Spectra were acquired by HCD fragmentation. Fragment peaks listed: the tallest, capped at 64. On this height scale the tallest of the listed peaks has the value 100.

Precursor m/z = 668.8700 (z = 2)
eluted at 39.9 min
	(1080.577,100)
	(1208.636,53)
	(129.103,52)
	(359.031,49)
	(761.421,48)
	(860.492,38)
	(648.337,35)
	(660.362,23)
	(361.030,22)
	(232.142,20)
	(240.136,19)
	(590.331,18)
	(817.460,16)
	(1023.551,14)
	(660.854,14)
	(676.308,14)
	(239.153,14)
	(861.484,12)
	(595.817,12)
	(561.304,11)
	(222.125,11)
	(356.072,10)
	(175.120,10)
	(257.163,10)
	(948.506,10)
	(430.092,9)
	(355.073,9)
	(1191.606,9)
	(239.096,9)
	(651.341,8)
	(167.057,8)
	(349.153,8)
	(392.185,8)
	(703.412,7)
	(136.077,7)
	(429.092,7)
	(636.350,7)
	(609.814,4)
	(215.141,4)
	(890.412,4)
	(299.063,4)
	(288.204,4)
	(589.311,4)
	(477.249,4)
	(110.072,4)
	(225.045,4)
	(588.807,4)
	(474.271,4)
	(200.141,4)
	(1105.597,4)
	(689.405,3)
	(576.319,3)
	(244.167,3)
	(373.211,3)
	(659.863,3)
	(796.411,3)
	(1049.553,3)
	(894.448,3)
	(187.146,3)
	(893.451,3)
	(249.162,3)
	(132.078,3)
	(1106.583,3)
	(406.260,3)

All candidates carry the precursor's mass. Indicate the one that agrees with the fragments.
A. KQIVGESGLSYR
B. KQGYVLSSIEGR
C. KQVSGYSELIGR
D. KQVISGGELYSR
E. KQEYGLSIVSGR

KQGYVLSSIEGR, candidate B. Count of matched b and y ions: 4 for A, 15 for B, 6 for C, 4 for D and 6 for E.

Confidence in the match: 0.99
Fragment assignments:
y1	175.12
y2	232.14
y4	474.27
y5	561.30
y6	648.34
y7	761.42
y8	860.49
y9	1023.55
y10	1080.58
y11	1208.64
b2	257.16
b4	477.25
b5	576.32
b6	689.41
b10	1105.60
y11-NH3	1191.61
y11-H2O 2+	595.82
b2-H2O	239.15
b2-NH3	240.14
parent-H2O 2+	659.86
parent-NH3 2+	660.36
int QGY	349.15
Imm-Y	136.08